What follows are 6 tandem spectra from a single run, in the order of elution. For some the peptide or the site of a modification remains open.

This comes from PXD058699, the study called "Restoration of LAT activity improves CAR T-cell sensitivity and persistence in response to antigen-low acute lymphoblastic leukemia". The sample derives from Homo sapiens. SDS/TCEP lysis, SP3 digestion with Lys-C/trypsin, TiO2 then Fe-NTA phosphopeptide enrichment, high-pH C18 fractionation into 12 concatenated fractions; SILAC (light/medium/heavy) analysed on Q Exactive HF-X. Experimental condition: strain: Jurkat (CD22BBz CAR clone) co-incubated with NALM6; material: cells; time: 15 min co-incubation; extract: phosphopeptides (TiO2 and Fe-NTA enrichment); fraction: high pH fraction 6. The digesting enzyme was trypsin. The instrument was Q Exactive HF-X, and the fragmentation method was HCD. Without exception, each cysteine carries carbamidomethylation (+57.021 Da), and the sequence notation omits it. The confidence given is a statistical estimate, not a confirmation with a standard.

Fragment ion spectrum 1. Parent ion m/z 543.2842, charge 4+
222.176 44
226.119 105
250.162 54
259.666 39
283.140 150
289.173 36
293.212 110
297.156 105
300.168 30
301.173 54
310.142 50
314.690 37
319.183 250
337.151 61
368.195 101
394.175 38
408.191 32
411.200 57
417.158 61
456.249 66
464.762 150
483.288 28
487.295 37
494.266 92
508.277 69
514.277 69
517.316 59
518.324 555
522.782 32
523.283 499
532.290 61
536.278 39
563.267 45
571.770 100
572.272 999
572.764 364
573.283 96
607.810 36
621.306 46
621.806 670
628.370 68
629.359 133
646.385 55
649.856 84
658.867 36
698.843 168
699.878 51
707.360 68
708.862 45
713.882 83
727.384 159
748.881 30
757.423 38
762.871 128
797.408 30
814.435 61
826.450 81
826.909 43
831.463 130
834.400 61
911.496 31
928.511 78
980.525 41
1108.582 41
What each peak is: 572.272 -> b10²⁺ | 621.806 -> b11²⁺ | 518.324 -> y5 | 523.283 -> b10-H3PO4²⁺ | 319.183 -> b3-H3PO4 | 698.843 -> b13²⁺ | 464.762 -> y9²⁺ | 283.140 -> internal-PGQ | 629.359 -> y6-NH3 | 831.463 -> y8 | 762.871 -> b14²⁺ | 293.212 -> y3 | 226.119 -> internal-QP | 297.156 -> internal-PQA | 368.195 -> internal-PQAA | 649.856 -> b13-H3PO4²⁺ | 713.882 -> b14-H3PO4²⁺ | 826.450 -> b16-H3PO4²⁺ | 928.511 -> y9 | 456.249 -> y9-NH3²⁺ | 417.158 -> b3 | 834.400 -> b7 | 814.435 -> y8-NH3 | 411.200 -> internal-PGQQ | 646.385 -> y6 | 250.162 -> b2 | 310.142 -> internal-PPD | 563.267 -> b10-H2O²⁺ | 222.176 -> y2 | 826.909 -> b15²⁺ | 259.666 -> y5²⁺ | 757.423 -> y7-NH3 | 911.496 -> y9-NH3
ID: R(+6)SS(ph)PSAR(+6)PPDVPGQQPQAAK(+4), probability 90%; alternatively R(+6)S(ph)SPSAR(+6)PPDVPGQQPQAAK(+4), probability 5%
Measured neutral mass: 2169.108 Da
Residues the ladder does not order: R1-S2, P4-R7, P8-D10, P16-Q17, A19-K20

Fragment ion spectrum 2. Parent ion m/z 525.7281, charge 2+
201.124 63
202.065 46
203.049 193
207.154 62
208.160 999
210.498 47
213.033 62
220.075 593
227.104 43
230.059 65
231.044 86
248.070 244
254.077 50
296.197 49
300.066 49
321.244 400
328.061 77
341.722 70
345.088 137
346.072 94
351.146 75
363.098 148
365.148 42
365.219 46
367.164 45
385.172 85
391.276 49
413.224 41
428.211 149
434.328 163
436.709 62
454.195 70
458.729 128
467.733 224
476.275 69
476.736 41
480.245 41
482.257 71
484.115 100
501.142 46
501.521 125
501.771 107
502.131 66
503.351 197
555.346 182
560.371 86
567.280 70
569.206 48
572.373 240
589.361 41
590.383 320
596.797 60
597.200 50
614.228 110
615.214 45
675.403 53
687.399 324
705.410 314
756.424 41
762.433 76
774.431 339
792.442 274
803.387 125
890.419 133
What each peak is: 208.160 -> y2 | 220.075 -> a2 | 321.244 -> y3 | 590.383 -> y6-H3PO4 | 705.410 -> y7-H3PO4 | 792.442 -> y8-H3PO4 | 248.070 -> b2 | 503.351 -> y5-H3PO4 | 434.328 -> y4 | 363.098 -> b3 | 345.088 -> b3-H2O | 890.419 -> y8 | 803.387 -> y7 | 230.059 -> b2-H2O | 436.709 -> y8-H2O²⁺ | 476.736 -> p-H3PO4²⁺
ID: CSDSS(ph)LLGK(+4), probability 90%; alternatively CSDS(ph)SLLGK(+4), probability 5%
Measured neutral mass: 1049.442 Da
Residues the ladder does not order: S4-S5, G8-K9

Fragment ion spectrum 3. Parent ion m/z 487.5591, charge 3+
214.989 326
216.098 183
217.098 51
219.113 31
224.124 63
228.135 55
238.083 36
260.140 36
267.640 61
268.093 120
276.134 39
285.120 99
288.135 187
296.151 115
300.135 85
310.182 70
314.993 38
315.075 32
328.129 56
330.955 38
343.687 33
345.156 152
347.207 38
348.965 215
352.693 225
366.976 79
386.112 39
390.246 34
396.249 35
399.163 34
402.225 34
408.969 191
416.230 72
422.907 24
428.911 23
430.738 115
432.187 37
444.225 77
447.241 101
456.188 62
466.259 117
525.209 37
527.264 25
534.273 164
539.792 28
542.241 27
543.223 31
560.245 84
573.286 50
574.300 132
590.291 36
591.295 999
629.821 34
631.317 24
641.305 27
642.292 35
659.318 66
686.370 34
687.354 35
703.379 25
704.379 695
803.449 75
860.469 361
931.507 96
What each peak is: 591.295 -> y5 | 704.379 -> y6 | 860.469 -> y8 | 352.693 -> y6²⁺ | 216.098 -> b2 | 534.273 -> y4 | 574.300 -> y11-H3PO4²⁺ | 466.259 -> y9²⁺ | 296.151 -> y5²⁺ | 430.738 -> y8²⁺ | 447.241 -> y3 | 285.120 -> b3-H3PO4 | 931.507 -> y9 | 560.245 -> b6-H3PO4 | 803.449 -> y7 | 310.182 -> y2 | 659.318 -> b7-H3PO4 | 224.124 -> y3²⁺ | 267.640 -> y4²⁺ | 228.135 -> internal-AGV | 573.286 -> y5-H2O | 386.112 -> internal-S(ph)FA | 276.134 -> internal-FAG | 432.187 -> b4-H3PO4 | 687.354 -> y6-NH3 | 402.225 -> y7²⁺ | 686.370 -> y6-H2O | 343.687 -> y6-H2O²⁺ | 315.075 -> internal-S(ph)F | 219.113 -> internal-FA | 539.792 -> y10²⁺ | 527.264 -> b11-H3PO4²⁺
ID: SQS(ph)FAGVLGSHER(+6), probability 99%
Measured neutral mass: 1459.655 Da
Residues the ladder does not order: S1-Q2, E12-R13

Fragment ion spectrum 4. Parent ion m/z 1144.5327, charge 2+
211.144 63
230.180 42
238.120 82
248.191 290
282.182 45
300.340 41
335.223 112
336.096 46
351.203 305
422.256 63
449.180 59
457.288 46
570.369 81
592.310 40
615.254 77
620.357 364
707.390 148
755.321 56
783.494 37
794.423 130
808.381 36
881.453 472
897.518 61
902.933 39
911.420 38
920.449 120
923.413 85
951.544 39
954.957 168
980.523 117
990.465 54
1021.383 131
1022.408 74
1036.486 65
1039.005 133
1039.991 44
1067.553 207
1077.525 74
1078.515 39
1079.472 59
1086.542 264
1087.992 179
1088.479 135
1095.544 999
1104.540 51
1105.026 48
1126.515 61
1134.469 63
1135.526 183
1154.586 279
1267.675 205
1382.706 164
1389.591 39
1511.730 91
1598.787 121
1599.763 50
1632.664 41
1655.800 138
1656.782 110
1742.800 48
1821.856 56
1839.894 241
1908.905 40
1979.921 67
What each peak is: 1095.544 -> p-H3PO4²⁺ | 881.453 -> y9 | 620.357 -> y6 | 351.203 -> b4-H3PO4 | 248.191 -> y2 | 1154.586 -> y12 | 1839.894 -> y19 | 1067.553 -> y11 | 1267.675 -> y13 | 1135.526 -> p-H2O²⁺ | 1087.992 -> y22²⁺ | 954.957 -> y20-H3PO4²⁺ | 1382.706 -> y14 | 707.390 -> y7 | 1655.800 -> y17 | 1039.005 -> y22-H3PO4²⁺ | 1021.383 -> b10 | 794.423 -> y8 | 1598.787 -> y16 | 920.449 -> y19²⁺ | 980.523 -> y10 | 335.223 -> y3 | 1511.730 -> y15 | 923.413 -> b10-H3PO4 | 615.254 -> b6-H2O | 1979.921 -> y21-H3PO4 | 1036.486 -> b11-H3PO4 | 1134.469 -> b11 | 422.256 -> y4 | 211.144 -> b2 | 449.180 -> b4 | 1079.472 -> y22-NH3²⁺ | 1821.856 -> y19-H2O | 990.465 -> y21-H3PO4²⁺ | 336.096 -> internal-PAS(ph) | 282.182 -> b3 | 230.180 -> y2-H2O | 592.310 -> b7-H3PO4 | 1908.905 -> y20-H3PO4 | 1389.591 -> b14-H2O | 808.381 -> b9-H3PO4
ID: LPAS(ph)PSGSEDLSSVSSSPTSSPK(+4), probability 99%
Measured neutral mass: 2287.051 Da
Residues the ladder does not order: P5-S6, P18-T19, P22-K23

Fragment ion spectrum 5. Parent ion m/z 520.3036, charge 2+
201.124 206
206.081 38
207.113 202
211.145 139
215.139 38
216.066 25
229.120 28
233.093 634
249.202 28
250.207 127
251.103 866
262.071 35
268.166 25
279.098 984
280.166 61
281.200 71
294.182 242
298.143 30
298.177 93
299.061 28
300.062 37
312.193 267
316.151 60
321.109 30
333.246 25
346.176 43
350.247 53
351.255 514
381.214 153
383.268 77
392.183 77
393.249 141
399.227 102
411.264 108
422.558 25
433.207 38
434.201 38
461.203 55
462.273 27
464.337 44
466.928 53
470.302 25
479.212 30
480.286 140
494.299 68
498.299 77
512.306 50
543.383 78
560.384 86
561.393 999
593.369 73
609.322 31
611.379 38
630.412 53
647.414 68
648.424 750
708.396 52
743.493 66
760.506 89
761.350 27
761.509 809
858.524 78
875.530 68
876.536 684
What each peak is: 561.393 -> y5 | 279.098 -> b2 | 251.103 -> a2 | 761.509 -> y7 | 648.424 -> y6 | 876.536 -> y8 | 351.255 -> y3 | 312.193 -> internal-PIT | 294.182 -> internal-PIT-H2O | 201.124 -> internal-LS | 211.145 -> internal-PI | 250.207 -> y2 | 411.264 -> internal-LSPI | 399.227 -> internal-SPIT | 298.177 -> internal-LSP | 543.383 -> y5-H2O | 858.524 -> y8-H2O | 392.183 -> b3 | 281.200 -> y5²⁺ | 743.493 -> y7-H2O | 280.166 -> internal-LSP-H2O | 316.151 -> internal-DLS | 461.203 -> b4-H2O | 630.412 -> y6-H2O | 464.337 -> y4 | 215.139 -> internal-IT | 479.212 -> b4 | 298.143 -> internal-DLS-H2O | 229.120 -> internal-DL | 333.246 -> y3-H2O
ID: YDLSPITVK(+4), probability 99%
Measured neutral mass: 1038.593 Da
Residues the ladder does not order: V8-K9

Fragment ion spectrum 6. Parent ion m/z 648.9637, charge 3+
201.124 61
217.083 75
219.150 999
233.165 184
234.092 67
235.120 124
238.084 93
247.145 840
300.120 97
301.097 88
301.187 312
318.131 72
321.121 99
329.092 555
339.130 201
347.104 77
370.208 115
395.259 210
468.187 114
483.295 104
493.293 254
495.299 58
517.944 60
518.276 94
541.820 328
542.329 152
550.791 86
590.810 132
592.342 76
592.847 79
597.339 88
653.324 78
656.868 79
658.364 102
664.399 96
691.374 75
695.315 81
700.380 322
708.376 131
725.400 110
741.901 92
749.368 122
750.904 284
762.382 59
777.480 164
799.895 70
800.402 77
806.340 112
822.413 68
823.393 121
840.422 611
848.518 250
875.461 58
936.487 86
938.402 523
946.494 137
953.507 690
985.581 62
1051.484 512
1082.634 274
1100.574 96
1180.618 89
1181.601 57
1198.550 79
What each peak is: 329.092 -> b3-H2O | 541.820 -> y10-H3PO4²⁺ | 700.380 -> y13-H3PO4²⁺ | 750.904 -> y14-H3PO4²⁺ | 1082.634 -> y10-H3PO4 | 493.293 -> y9-H3PO4²⁺ | 848.518 -> y8-H3PO4 | 395.259 -> y3 | 777.480 -> y7-H3PO4 | 946.494 -> y8 | 590.810 -> y10²⁺ | 749.368 -> y13²⁺ | 300.120 -> internal-TSE-H2O | 664.399 -> y6-H3PO4 | 1180.618 -> y10 | 592.847 -> y11-H3PO4²⁺ iso1 | 656.868 -> y12-H3PO4²⁺ | 800.402 -> y14²⁺ iso1 | 347.104 -> b3 | 592.342 -> y11-H3PO4²⁺ | 318.131 -> internal-TSE | 799.895 -> y14²⁺ | 985.581 -> y9-H3PO4 | 762.382 -> y6 | 875.461 -> y7
ID: EGCTSETPHALTVS(ph)PFK(+4), probability 80%; alternatively EGCTSETPHALT(ph)VSPFK(+4), probability 20%
Measured neutral mass: 1943.869 Da